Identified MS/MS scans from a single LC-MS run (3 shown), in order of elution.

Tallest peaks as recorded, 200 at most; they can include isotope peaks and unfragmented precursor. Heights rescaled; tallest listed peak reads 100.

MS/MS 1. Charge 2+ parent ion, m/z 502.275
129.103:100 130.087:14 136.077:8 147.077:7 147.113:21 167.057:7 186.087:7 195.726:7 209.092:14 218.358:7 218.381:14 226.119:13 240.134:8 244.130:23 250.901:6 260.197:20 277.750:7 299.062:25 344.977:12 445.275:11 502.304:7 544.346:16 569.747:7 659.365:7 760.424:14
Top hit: DKTDVGGALK
Estimated confidence: 99%
Bonds covered: 6 of 9
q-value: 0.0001
Termini: one end was not made by the enzyme
Annotation: 147.113 y1, 260.197 y2, 445.275 y5, 544.346 y6, 659.365 y7, 760.424 y8, 244.130 b2, 129.103 y1-18, 130.087 y1-17, 226.119 b2-18, 186.087 internal GGA

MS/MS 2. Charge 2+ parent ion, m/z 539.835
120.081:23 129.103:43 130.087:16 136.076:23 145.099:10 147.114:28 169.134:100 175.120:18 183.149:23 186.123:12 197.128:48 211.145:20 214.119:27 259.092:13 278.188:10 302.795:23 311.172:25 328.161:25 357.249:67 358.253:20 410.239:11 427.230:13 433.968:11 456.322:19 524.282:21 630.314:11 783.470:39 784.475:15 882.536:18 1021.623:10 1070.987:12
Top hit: VPVNVNVPIK
Estimated confidence: 99%
Bonds covered: 6 of 9
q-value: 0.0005
Termini: one end was not made by the enzyme
Annotation: 147.114 y1, 357.249 y3, 456.322 y4, 783.470 y7, 882.536 y8, 197.128 b2, 410.239 b4, 129.103 y1-18, 130.087 y1-17, 278.188 b3-18, 169.134 a2, 183.149 internal PI-28, 186.123 internal VN-28, 211.145 internal PI, 214.119 internal VN, 311.172 internal PVN, 328.161 internal NVN, 427.230 internal VNVN, 524.282 internal PVNVN, 358.253 y3+i, 784.475 y7+i

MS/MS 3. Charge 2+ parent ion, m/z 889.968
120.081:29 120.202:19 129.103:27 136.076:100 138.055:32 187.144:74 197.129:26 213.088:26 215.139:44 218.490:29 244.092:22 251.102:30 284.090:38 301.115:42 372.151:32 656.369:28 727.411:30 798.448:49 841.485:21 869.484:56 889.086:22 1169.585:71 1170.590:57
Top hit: IARDSIAAAGQDYLTIT
Estimated confidence: 90%
Bonds covered: 5 of 16
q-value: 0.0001
Termini: one end was not made by the enzyme
Annotation: 656.369 b6, 727.411 b7, 798.448 b8, 869.484 b9, 1169.585 b12, 215.139 y2-18, 841.485 a9, 244.092 internal QD, 301.115 internal GQD, 372.151 internal AGQD, 136.076 Y immonium, 1170.590 b12+i

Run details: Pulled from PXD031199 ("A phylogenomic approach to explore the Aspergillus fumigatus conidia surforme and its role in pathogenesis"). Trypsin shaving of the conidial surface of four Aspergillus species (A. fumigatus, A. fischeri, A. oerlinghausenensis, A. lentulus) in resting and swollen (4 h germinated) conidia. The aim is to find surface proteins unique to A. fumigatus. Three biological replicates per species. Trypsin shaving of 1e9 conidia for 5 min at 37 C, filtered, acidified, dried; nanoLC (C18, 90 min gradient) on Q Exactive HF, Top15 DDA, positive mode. Experimental condition: material: conidial surface peptides (trypsin shaving); medium: potato dextrose agar. Peptides were produced with trypsin as the protease. Acquisition was done on Q Exactive HF.